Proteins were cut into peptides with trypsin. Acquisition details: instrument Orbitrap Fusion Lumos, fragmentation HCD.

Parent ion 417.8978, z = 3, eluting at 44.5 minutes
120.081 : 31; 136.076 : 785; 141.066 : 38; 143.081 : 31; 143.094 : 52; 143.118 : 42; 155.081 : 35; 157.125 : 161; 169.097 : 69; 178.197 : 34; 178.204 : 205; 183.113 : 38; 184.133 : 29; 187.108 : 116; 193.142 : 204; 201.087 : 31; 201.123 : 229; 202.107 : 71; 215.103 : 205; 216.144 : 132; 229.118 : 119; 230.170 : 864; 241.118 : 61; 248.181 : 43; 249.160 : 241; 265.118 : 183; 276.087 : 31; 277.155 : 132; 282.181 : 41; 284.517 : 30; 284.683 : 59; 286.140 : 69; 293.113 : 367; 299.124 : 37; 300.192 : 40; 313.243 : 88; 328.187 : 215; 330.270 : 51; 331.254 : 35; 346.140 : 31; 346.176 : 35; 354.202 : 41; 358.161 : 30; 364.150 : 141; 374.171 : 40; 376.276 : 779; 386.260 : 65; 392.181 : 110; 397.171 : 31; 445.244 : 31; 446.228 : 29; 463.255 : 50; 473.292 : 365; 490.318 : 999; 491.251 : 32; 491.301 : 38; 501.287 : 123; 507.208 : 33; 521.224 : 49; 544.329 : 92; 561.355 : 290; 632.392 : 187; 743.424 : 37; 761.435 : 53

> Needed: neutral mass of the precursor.
The calculation (m/z − 1.00728) × 3 returns 1250.672 Da.

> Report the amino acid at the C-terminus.
Lysine, written K.

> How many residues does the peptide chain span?
It contains 9 residues.

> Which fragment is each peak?
376.28: y1 +K[TMT6plex]; 490.32: y2 +N; 561.36: y3 +A; 229.12: b2 +EV; 328.19: b3 +V; 473.29: y2-NH3; 544.33: y3-NH3; 201.12: a2; 300.19: a3; 346.14: internal-ESF-H2O; 364.15: internal-ESF; 120.08: imm(F); 230.17: cleaved tag

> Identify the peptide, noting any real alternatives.
EVVESFANK[TMT6plex]
Estimated confidence: high, 95%

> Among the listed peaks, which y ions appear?
y1, y2 and y3.

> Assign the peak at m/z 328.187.
m/z 328.187 is identified as b3, representing the first 3 residues (EVV), charge 1+.

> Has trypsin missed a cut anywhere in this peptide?
None present.